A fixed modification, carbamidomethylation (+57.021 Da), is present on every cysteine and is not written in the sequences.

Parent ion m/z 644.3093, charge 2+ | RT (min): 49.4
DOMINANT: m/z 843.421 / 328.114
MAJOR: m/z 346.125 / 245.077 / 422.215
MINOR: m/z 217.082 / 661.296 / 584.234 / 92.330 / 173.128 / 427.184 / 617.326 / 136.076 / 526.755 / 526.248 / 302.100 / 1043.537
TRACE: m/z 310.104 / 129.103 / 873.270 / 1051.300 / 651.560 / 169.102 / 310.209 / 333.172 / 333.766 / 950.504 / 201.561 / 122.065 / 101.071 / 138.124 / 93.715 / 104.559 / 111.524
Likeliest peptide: DETVPENDQIK, 90%
Error: +3.9 ppm; Share of listed intensity explained: 78%; Backbone bonds with an ion: 4 of 10; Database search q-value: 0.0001; Source protein: A-kinase anchor protein 1, mitochondrial (Akap1, O08715); Taxon: Mus musculus; Observed mass: 1286.604 Da; Order not shown by the fragments: D1-E2, P5-E6, N7-K11
Matched peaks: 101.07 = Imm-Q, 129.10 = y1-H2O, 217.08 = a2, 245.08 = b2, 328.11 = b3-H2O, 346.13 = b3, 422.22 = y7++, 427.18 = b4-H2O, 584.23 = PENDQ internal, 617.33 = y5, 843.42 = y7, 1043.54 = y9

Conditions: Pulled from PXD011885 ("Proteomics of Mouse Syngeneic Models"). Sample species: Mus musculus. Conditions of this sample: strain: F9; tumor type: teratocarcinoma; extract: membrane-enriched fraction. Peptides were generated by digestion with trypsin. Run on Q Exactive, fragmented with HCD.